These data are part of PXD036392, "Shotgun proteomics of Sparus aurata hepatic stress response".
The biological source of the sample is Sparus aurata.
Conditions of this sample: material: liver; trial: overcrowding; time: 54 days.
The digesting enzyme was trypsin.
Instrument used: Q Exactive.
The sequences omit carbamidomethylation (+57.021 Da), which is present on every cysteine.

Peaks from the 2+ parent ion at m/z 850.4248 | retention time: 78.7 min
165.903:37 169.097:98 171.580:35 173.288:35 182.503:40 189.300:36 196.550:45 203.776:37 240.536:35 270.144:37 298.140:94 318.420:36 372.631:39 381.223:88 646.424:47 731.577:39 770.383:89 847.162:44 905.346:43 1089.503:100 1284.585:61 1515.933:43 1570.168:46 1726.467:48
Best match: SLPAEITSMPEYPHK (prob. 60%)
Precursor neutral mass: 1698.835 Da
Matched peaks:
| m/z | ion |
|---|---|
| 1089.503 | y9 |
| 298.140 | internal-PAE |
| 770.383 | y6 |
| 381.223 | y3 |